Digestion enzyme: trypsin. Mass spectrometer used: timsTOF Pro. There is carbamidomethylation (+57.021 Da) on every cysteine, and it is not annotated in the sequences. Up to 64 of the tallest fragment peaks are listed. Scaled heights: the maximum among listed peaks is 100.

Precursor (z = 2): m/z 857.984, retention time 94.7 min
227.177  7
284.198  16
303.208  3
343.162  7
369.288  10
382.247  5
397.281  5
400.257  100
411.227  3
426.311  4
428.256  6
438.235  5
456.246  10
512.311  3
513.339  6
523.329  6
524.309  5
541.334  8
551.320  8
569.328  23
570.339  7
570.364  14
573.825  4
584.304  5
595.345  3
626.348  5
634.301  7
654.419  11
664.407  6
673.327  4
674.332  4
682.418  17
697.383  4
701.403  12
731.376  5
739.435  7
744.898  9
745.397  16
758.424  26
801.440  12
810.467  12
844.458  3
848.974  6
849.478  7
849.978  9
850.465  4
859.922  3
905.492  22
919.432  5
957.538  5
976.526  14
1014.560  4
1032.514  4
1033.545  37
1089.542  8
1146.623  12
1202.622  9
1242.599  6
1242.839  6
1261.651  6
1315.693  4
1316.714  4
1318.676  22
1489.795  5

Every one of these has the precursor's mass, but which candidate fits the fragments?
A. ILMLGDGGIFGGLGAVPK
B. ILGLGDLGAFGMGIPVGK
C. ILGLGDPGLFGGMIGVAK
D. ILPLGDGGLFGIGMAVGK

Answer: B
Totals of matched b and y ions: 3 for A, 26 for B, 10 for C and 4 for D.

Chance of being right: 99%
Fragment matches: {"b2": 227.177, "b3": 284.198, "y3": 303.208, "int(GLGD)": 343.162, "a4": 369.288, "y4-18": 382.247, "b4": 397.281, "y4": 400.257, "y5": 513.339, "a6": 541.334, "b6-18": 551.320, "b6": 569.328, "y6": 570.364, "y12^2": 573.825, "a7": 654.419, "b7-18": 664.407, "b7": 682.418, "y7": 701.403, "b8": 739.435, "y16^2": 744.898, "y16^2 M+1": 745.397, "y8": 758.424, "y17^2": 801.440, "b9": 810.467, "precursor-18^2": 848.974, "precursor-17^2": 849.478, "precursor-17^2 M+1": 849.978, "y9": 905.492, "b10": 957.538, "y10": 976.526, "b11": 1014.560, "y11": 1033.545, "y12": 1146.623, "b13": 1202.622, "y13": 1261.651, "b14": 1315.693, "y14": 1318.676}